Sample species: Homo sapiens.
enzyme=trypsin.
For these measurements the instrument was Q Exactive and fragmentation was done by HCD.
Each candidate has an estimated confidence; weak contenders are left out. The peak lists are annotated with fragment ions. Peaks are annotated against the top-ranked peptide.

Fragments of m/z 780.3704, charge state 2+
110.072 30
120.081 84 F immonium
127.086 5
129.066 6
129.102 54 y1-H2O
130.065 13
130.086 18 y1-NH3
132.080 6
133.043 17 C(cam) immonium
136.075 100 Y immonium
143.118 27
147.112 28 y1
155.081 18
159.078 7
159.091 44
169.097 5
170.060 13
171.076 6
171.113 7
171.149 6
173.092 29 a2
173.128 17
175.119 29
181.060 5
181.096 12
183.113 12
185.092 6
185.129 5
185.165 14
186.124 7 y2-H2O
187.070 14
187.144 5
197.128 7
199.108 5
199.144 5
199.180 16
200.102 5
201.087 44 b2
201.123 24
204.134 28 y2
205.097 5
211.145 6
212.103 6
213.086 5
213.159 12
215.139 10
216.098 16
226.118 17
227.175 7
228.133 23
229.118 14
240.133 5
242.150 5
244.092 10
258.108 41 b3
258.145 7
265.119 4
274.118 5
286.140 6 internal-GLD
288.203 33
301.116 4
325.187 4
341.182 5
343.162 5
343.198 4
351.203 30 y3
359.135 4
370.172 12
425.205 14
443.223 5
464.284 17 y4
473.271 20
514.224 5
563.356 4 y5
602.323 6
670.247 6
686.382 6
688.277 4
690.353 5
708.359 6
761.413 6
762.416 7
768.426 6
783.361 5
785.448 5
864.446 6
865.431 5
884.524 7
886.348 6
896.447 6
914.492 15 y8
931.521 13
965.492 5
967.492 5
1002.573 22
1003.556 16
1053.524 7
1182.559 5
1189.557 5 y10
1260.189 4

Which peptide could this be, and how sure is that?
1) AEGLDC[Carbamidomethyl]SYTVLFGK, probability 90%

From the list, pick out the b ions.
b2 and b3.